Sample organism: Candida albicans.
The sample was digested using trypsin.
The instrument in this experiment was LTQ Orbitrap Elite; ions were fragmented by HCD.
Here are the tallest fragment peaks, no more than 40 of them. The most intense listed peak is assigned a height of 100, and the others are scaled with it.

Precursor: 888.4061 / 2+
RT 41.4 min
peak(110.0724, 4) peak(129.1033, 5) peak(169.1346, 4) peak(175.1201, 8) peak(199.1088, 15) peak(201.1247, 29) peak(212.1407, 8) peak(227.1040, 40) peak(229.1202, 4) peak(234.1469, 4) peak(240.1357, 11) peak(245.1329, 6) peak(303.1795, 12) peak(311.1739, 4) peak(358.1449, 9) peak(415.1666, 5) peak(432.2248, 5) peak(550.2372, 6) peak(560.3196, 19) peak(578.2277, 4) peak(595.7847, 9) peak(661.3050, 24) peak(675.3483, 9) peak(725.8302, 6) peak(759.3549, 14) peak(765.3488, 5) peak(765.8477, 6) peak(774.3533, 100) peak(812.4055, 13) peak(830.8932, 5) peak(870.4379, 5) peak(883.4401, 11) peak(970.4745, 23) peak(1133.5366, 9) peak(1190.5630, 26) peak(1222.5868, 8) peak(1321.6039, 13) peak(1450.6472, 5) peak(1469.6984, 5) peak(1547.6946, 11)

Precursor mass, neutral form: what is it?
1774.798 Da, obtained as 2 × (m/z − 1.00728).

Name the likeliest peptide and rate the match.
DIPEMGYSAHDKEGAR
Confidence: 0.99
Also possible: nothing close

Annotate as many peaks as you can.
mz,ion
110.0724,imm. H
175.1201,y1+
199.1088,int. PE-CO
201.1247,a2+
227.1040,int. PE
229.1202,b2+
303.1795,y3+
358.1449,int. PEM
415.1666,int. PEMG
432.2248,y4+
560.3196,y5+
578.2277,int. PEMGY
595.7847,y11++
661.3050,y12++
675.3483,y6+
725.8302,y13++
765.3488,y14-H2O++
765.8477,y14-NH3++
774.3533,y14++
812.4055,y7+
830.8932,y15++
883.4401,y8+
970.4745,y9+
1133.5366,y10+
1190.5630,y11+
1321.6039,y12+
1450.6472,y13+
1547.6946,y14+